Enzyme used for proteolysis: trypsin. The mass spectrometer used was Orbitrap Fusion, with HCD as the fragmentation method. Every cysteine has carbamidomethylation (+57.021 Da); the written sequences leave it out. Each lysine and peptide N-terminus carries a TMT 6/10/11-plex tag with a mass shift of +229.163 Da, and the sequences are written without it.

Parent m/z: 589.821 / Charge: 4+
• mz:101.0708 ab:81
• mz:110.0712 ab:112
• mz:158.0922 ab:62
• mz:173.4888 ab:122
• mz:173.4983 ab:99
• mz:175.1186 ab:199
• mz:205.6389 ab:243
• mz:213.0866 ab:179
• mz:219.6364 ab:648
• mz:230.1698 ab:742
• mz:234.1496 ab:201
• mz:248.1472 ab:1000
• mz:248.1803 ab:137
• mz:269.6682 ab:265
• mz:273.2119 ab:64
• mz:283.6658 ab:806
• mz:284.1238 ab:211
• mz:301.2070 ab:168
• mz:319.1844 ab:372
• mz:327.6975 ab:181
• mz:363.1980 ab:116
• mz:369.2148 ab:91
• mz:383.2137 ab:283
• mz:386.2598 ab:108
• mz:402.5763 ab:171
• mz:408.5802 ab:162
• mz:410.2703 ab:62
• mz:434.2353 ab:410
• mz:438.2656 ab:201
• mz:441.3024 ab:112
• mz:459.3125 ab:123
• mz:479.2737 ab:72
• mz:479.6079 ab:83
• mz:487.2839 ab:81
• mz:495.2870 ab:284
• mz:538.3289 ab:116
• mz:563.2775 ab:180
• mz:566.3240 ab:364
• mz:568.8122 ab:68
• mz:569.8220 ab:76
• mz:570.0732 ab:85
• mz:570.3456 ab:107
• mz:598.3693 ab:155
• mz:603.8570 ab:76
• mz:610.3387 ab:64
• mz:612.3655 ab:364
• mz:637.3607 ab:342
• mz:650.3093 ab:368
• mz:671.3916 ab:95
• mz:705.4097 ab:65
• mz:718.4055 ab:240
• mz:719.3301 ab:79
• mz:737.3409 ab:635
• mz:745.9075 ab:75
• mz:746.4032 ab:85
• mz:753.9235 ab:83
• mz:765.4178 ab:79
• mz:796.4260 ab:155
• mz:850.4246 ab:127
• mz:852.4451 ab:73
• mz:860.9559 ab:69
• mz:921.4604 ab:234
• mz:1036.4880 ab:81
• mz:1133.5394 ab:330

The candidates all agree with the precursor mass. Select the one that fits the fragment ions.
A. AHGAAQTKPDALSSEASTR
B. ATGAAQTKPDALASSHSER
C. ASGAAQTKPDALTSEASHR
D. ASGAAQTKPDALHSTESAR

AHGAAQTKPDALSSEASTR, choice A. b and y ions matched to peaks: 28 for A, 2 for B, 2 for C and 4 for D.

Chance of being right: 99%
What each peak is: 101.0708 immonium Q | 110.0712 immonium H | 158.0922 y1-NH3 | 175.1186 y1 | 213.0866 int. PD | 219.6364 b2++ | 230.1698 cleaved tag | 248.1472 b3++ | 273.2119 a1 | 283.6658 b4++ | 284.1238 int. PDA | 301.2070 b1 | 319.1844 b5++ | 363.1980 y3 | 383.2137 b6++ | 408.5802 b8+++ | 410.2703 a2 | 434.2353 y4 | 438.2656 b2 | 441.3024 int. TK-H2O | 459.3125 int. TK | 479.2737 b10+++ | 479.6079 b10+++ isotope | 495.2870 b3 | 538.3289 a4 | 563.2775 y5 | 566.3240 b4 | 570.3456 int. KPD | 603.8570 b8-NH3++ | 612.3655 b8++ | 637.3607 b5 | 650.3093 y6 | 671.3916 int. TKPD | 718.4055 b10++ | 719.3301 y7-H2O | 737.3409 y7 | 745.9075 y12++ | 746.4032 y12++ isotope | 753.9235 b11++ | 765.4178 b6 | 796.4260 y13++ | 850.4246 y8 | 921.4604 y9 | 1036.4880 y10 | 1133.5394 y11